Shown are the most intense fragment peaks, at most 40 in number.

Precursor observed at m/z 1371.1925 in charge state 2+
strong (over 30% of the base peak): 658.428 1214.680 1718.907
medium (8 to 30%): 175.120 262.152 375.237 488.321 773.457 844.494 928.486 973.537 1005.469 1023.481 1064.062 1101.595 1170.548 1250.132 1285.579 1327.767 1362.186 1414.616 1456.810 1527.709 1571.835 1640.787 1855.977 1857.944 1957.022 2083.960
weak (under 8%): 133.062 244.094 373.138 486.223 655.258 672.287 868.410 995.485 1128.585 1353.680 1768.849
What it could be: {"IENEEGLTHFDEILQEADGIILSR": "99%"}
Modifications: none
Chemical formula: C119H189N31O43
Share of listed intensity explained: 97%
Cleavages seen: 20 of 23
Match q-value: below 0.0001
Observed mass: 2740.370 Da
Order not shown by the fragments: I1-E2, N3-E4, G19-I20
Peak identities: y1 = 175.12, internal EN = 244.09, y2 = 262.15, internal ENE = 373.14, y3 = 375.24, b4 = 486.22, y4 = 488.32, b6-NH3 = 655.26, y6 = 658.43, b6 = 672.29, y7 = 773.46, y8 = 844.49, b8-H2O = 868.41, y16++ = 928.49, y9 = 973.54, a9 = 995.49, b9-H2O = 1005.47, b9 = 1023.48, y19++ = 1064.06, y10 = 1101.60, y20++ = 1128.59, b10 = 1170.55, y11 = 1214.68, y22++ = 1250.13, b11 = 1285.58, y12 = 1327.77, prec-H2O++ = 1362.19, b12 = 1414.62, y13 = 1456.81, b13 = 1527.71, y14 = 1571.84, b14 = 1640.79, y15 = 1718.91, b15 = 1768.85, y16 = 1855.98, y17 = 1957.02, b18 = 2083.96

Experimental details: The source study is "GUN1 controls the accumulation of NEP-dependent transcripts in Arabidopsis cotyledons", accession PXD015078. Origin (species): Arabidopsis thaliana. Conditions of this sample: strain: Col-0; genotype: wild type; material: seedlings (cotyledons); treatment: lincomycin; time: 6 days after sowing; extract: soluble protein fraction. Digestion of the proteins employed trypsin. The data come from Q Exactive.